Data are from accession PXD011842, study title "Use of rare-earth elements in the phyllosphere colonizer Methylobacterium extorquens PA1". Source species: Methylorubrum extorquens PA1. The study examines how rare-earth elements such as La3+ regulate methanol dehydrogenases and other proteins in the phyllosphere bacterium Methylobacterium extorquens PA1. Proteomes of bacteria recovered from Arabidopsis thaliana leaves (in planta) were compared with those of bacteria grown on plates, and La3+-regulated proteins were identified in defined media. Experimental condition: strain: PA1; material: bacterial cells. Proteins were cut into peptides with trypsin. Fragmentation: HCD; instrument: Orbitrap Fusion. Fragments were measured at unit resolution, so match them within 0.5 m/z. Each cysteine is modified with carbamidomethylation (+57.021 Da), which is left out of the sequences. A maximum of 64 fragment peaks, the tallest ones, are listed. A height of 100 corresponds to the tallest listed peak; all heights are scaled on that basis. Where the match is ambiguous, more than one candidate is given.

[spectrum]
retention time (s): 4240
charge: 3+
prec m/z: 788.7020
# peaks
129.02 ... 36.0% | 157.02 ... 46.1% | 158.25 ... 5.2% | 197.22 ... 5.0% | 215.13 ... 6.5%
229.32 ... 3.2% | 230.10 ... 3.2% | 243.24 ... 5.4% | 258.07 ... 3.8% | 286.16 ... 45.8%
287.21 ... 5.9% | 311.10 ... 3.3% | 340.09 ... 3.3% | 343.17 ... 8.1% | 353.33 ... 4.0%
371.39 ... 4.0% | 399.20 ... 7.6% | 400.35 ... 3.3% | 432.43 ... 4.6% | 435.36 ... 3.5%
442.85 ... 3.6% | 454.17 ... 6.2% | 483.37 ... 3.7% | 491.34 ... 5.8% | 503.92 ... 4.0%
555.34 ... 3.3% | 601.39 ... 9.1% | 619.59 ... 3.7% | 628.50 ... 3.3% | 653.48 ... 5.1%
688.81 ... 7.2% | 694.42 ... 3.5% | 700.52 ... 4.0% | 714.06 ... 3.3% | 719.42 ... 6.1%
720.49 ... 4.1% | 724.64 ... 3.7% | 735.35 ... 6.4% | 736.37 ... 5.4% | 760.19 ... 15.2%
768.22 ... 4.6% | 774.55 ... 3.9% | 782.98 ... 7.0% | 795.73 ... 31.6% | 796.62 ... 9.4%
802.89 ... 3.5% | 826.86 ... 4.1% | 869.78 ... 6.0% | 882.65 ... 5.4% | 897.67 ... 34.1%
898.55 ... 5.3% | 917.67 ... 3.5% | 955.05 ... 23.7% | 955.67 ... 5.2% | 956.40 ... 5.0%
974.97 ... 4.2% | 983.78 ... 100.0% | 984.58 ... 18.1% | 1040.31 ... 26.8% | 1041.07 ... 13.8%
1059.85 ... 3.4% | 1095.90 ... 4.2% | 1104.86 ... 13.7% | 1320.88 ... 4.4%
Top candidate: GVEIGDGFAAAALRGEDNADEMR, very strong, 99%
Modifications: none
Molecular formula: C97H154N30O37S
Intensity explained: 62%
Bonds covered: 11 of 22
Residues the ladder does not order: G1-V2, G7-F8, L13-D17, N18-D20, E21-R23
Interpreted peaks: y3+ 435.36 | y6+ 735.35 | y11++ 653.48 | y12++ 688.81 | y14++ 760.19 | y15++ 795.73 | y17++ 897.67 | y18++ 955.05 | y19++ 983.78 | y20++ 1040.31 | y21++ 1104.86 | b2+ 157.02 | b3+ 286.16 | b4+ 399.20 | a2+ 129.02 | a3+ 258.07